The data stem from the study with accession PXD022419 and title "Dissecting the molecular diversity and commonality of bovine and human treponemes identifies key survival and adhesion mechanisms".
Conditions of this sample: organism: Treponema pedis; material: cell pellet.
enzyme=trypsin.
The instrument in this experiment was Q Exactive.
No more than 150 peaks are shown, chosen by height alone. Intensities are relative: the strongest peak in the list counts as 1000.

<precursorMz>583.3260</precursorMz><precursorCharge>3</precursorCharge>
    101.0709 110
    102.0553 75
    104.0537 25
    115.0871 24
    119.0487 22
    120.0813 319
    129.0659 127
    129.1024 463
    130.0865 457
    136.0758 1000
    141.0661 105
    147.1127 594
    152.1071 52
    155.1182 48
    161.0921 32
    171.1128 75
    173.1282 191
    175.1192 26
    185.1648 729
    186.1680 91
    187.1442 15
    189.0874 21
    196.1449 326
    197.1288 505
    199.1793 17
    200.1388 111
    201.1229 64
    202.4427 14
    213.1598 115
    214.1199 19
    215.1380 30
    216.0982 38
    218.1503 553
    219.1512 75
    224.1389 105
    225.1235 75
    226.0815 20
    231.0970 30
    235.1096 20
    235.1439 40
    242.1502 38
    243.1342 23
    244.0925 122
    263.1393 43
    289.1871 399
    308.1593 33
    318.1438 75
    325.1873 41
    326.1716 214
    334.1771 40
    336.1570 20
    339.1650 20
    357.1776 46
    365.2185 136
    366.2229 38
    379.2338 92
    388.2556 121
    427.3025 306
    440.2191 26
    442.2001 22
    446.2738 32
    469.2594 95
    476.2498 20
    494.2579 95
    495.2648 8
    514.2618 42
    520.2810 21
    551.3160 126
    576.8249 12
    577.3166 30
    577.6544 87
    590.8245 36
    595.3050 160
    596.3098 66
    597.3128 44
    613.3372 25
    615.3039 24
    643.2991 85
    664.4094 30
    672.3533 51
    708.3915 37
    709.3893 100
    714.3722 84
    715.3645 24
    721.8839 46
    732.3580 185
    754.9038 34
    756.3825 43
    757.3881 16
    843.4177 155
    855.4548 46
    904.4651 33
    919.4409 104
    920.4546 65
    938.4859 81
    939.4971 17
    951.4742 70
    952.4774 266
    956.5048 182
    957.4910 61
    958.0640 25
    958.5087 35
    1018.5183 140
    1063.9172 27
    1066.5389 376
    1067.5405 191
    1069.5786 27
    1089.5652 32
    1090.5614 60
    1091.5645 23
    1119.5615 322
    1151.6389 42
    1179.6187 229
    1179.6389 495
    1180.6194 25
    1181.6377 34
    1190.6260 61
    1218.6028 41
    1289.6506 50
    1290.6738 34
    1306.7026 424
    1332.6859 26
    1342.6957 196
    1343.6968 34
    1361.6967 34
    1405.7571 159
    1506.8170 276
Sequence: QLTVLREDELYVAAK
Confidence: very high, 99%
Alternatives: none found
Error: +2.6 ppm | Cleavages seen: 9 of 14 | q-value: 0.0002 | Protein match: Pyridoxal 5'-phosphate synthase subunit PdxS (pdxS, S6A3I1) | Position in protein: 163-177
Marked peaks: a1 (101.0709); imm E (102.0553); y1-18 (129.1024); y1-17 (130.0865); imm Y (136.0758); y1 (147.1127); internal VA (171.1128); internal VL-28 (185.1648); internal VL-28 iso1 (186.1680); internal LT-28 (187.1442); internal LT-18 (197.1288); y2-18 (200.1388); y2-17 (201.1229); internal VL (213.1598); internal LT (215.1380); y2 (218.1503); y2 iso1 (219.1512); b2-18 (224.1389); b2-17 (225.1235); internal YV-28 (235.1439); b2 (242.1502); internal EL (243.1342); internal YV (263.1393); y3 (289.1871); b3-18 (325.1873); b3-17 (326.1716); internal YVA (334.1771); y4 (388.2556); b8-18^2 (469.2594); internal LRED (514.2618); y5 (551.3160); precursor-18^3 (577.3166); precursor-17^3 (577.6544); y6 (664.4094); b12-17^2 (721.8839); b8-17 (938.4859); b8-17 iso1 (939.4971); b10-18 (1179.6389); y11 (1306.7026); b11-18 (1342.6957); b11-18 iso1 (1343.6968); y12 (1405.7571); y13 (1506.8170)